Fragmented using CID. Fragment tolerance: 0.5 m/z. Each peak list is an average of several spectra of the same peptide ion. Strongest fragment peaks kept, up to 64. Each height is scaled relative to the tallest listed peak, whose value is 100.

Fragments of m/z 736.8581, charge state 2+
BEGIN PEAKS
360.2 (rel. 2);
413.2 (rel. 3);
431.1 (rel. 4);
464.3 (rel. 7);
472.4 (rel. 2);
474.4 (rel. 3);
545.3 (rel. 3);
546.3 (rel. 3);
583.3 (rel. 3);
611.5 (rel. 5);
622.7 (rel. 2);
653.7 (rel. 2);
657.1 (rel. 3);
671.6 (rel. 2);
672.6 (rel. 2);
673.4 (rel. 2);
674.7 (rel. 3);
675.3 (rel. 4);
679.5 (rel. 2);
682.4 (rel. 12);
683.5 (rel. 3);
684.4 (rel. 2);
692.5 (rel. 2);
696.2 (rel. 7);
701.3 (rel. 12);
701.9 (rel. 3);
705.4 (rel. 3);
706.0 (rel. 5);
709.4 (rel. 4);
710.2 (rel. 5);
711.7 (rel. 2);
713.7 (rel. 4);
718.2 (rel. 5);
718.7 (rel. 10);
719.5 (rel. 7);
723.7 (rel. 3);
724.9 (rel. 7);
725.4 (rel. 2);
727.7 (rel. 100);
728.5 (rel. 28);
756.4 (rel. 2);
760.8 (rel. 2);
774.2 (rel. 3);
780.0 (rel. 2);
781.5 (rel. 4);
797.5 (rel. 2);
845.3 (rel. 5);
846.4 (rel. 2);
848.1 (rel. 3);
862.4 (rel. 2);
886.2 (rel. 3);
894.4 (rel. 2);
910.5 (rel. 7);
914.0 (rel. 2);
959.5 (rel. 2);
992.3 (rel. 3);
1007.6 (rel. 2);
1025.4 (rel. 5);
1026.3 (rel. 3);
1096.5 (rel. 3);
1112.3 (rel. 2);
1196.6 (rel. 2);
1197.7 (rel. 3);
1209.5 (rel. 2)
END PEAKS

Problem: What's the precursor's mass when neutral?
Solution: By the relation M = (m/z − 1.00728) × 2, M is 1471.702 Da.

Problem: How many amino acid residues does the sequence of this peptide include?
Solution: The peptide has 13 residues.

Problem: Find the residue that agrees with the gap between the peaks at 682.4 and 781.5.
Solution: The match is valine (V): gap 99.1, residue mass 99.1.

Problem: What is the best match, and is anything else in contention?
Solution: {"QM[Oxidation]TADEVAFGFIK": "99%"}

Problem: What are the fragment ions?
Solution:
464.3 y4
611.5 y5
682.4 y6
781.5 y7
910.5 y8
1096.5 y10
1197.7 y11
862.4 b8
1007.6 y9-H2O
360.2 b3-NH3
431.1 b4-NH3
545.3 b5-H2O
675.3 b6-NH3
845.3 b8-NH3
1196.6 b11-NH3
727.7 parent-H2O^2+
683.5 y6 M+1
846.4 b8-NH3 M+1